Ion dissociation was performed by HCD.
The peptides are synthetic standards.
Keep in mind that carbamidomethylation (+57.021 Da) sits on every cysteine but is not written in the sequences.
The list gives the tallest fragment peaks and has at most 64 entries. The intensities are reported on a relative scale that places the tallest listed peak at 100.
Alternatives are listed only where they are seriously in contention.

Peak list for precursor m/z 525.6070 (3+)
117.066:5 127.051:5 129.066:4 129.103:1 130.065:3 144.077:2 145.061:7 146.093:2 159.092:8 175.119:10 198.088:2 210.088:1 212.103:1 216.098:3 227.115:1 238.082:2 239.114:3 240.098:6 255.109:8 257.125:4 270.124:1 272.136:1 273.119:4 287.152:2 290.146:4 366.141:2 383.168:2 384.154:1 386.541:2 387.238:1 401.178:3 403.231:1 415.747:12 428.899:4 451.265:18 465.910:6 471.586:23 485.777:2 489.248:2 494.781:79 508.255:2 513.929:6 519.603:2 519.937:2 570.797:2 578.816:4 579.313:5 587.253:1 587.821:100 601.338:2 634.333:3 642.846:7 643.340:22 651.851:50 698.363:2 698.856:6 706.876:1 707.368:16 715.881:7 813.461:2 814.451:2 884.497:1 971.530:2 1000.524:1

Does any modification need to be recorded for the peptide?
No reportable modification.

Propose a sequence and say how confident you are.
GSQQWSAGTLRVER (99%)

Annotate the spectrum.
a2 117.07
b2-18 127.05
int(AG) 129.07
b2 145.06
imm(W) 159.09
y1 175.12
int(SQ-18) 198.09
int(SQ) 216.10
b3-18 255.11
int(QQ) 257.13
b3 273.12
b4-18 383.17
b4-17 384.15
y6^2 387.24
b4 401.18
y3 403.23
y7^2 415.75
y8^2 451.27
y9-18^2 485.78
y9^2 494.78
p-18^3 519.60
p-17^3 519.94
y10-18^2 578.82
y10-17^2 579.31
b5 587.25
y10^2 587.82
y11-18^2 642.85
y11-17^2 643.34
y11^2 651.85
y12-18^2 706.88
y12-17^2 707.37
y12^2 715.88
y7-17 813.46
y8-17 884.50
y9-17 971.53

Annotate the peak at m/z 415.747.
The peak at m/z 415.747 belongs to y7^2, i.e. the last 7 residues (GTLRVER), charge 2+.

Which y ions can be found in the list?
y1, y3, y6, y7, y8, y9, y10, y11 and y12.

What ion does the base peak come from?
The annotation at m/z 587.821 is y10^2, which stands for the last 10 residues (WSAGTLRVER), charge 2+.